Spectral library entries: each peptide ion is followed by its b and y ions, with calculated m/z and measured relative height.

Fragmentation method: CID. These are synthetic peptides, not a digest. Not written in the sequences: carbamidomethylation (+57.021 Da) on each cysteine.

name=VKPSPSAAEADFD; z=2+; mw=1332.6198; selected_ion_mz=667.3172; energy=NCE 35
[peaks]
m/z = 1106.464 int = 100 id = y11 / m/z = 1053.521 int = 44 id = b11 / m/z = 867.457 int = 23 id = b9 / m/z = 281.113 int = 20 id = y2 / m/z = 938.494 int = 18 id = b10 / m/z = 600.798 int = 15 id = b12++
m/z = 738.414 int = 15 id = b8 / m/z = 527.264 int = 14 id = b11++ / m/z = 228.171 int = 12 id = b2 / m/z = 596.340 int = 12 id = b6 / m/z = 922.379 int = 11 id = y9 / m/z = 467.177 int = 4 id = y4
m/z = 396.140 int = 3 id = y3 / m/z = 617.783 int = 3 id = y12++ / m/z = 334.192 int = 2 id = b7++ / m/z = 412.255 int = 2 id = b4 / m/z = 1200.589 int = 1 id = b12

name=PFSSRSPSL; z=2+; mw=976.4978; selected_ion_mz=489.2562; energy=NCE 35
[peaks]
m/z = 733.384 int = 100 id = y7 / m/z = 245.128 int = 24 id = b2 / m/z = 423.709 int = 24 id = b8++ / m/z = 880.452 int = 19 id = y8 / m/z = 646.352 int = 12 id = y6 / m/z = 662.326 int = 7 id = b6
m/z = 332.160 int = 6 id = b3 / m/z = 316.187 int = 5 id = y3 / m/z = 575.294 int = 4 id = b5 / m/z = 403.219 int = 3 id = y4 / m/z = 440.730 int = 3 id = y8++ / m/z = 559.320 int = 3 id = y5
m/z = 846.410 int = 3 id = b8 / m/z = 380.193 int = 2 id = b7++

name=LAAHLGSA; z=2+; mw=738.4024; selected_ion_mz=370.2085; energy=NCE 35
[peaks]
m/z = 555.289 int = 100 id = y6 / m/z = 185.128 int = 34 id = b2 / m/z = 626.326 int = 34 id = y7 / m/z = 650.362 int = 15 id = b7 / m/z = 325.685 int = 12 id = b7++ / m/z = 347.193 int = 11 id = y4
m/z = 563.330 int = 11 id = b6 / m/z = 393.224 int = 7 id = b4 / m/z = 506.309 int = 7 id = b5 / m/z = 177.087 int = 6 id = y2 / m/z = 234.108 int = 3 id = y3 / m/z = 484.251 int = 3 id = y5
m/z = 256.166 int = 2 id = b3 / m/z = 313.666 int = 2 id = y7++

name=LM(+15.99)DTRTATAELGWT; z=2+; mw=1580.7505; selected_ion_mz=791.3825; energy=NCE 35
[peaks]
m/z = 731.853 int = 100 id = b13++ / m/z = 1219.599 int = 31 id = b11 / m/z = 1106.515 int = 29 id = b10 / m/z = 977.472 int = 28 id = b9 / m/z = 1276.620 int = 24 id = b12 / m/z = 476.250 int = 10 id = y4
m/z = 605.293 int = 10 id = y5 / m/z = 638.814 int = 10 id = b12++ / m/z = 906.435 int = 10 id = b8 / m/z = 610.303 int = 9 id = b11++ / m/z = 676.330 int = 9 id = y6 / m/z = 805.387 int = 9 id = b7
m/z = 633.302 int = 6 id = b5 / m/z = 306.145 int = 5 id = y2 / m/z = 734.350 int = 5 id = b6 / m/z = 477.201 int = 4 id = b4 / m/z = 553.761 int = 4 id = b10++ / m/z = 777.378 int = 4 id = y7
m/z = 661.323 int = 3 id = y12++ / m/z = 734.840 int = 3 id = y13++ / m/z = 1206.611 int = 3 id = y11 / m/z = 363.166 int = 2 id = y3 / m/z = 376.154 int = 2 id = b3 / m/z = 603.809 int = 2 id = y11++
m/z = 949.463 int = 2 id = y9 / m/z = 1321.638 int = 2 id = y12 / m/z = 848.415 int = 1 id = y8 / m/z = 1105.564 int = 1 id = y10

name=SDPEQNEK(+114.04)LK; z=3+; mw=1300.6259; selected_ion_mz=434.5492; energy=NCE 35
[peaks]
m/z = 550.291 int = 100 id = y8++ / m/z = 203.066 int = 10 id = b2 / m/z = 502.335 int = 2 id = y3 / m/z = 521.725 int = 2 id = b8++ / m/z = 260.197 int = 1 id = y2